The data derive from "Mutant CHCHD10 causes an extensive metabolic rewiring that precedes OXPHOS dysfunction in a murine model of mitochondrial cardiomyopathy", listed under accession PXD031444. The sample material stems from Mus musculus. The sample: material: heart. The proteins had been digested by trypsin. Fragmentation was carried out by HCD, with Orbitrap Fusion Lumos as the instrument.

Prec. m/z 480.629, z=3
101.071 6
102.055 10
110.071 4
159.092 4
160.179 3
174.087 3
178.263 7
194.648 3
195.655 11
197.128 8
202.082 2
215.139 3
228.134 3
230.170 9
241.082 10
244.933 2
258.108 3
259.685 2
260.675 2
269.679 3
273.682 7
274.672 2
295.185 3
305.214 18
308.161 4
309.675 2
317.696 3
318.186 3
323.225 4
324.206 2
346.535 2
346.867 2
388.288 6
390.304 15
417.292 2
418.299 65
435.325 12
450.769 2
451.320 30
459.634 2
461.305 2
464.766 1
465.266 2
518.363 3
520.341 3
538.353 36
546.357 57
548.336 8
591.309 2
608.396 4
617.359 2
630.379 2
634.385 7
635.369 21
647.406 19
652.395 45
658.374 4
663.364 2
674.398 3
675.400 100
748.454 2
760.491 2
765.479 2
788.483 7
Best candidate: (tmtpro)-IQEINSK(tmtpro)
Probability: 99%
Modified residues: a TMTpro tag on the N-terminus and a TMTpro tag on K7; Monoisotopic mass: 1438.8641 Da; Share of listed intensity explained: 76%; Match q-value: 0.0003; Species: Mus musculus
Peaks accounted for:
Q immonium: 101.071
E immonium: 102.055
internal NS-CO: 174.087
internal NS: 202.082
internal IN: 228.134
internal QE: 258.108
y2-H2O++: 260.675
y2++: 269.679
tag ion: 305.214
y3-H2O++: 317.696
y3-NH3++: 318.186
a1: 390.304
b1: 418.299
y1: 451.320
a2: 518.363
y2-H2O: 520.341
y2: 538.353
b2: 546.357
y3-H2O: 634.385
y3-NH3: 635.369
a3: 647.406
y3: 652.395
b3-NH3: 658.374
b3: 675.400
y4-NH3: 748.454
a4: 760.491
y4: 765.479
b4: 788.483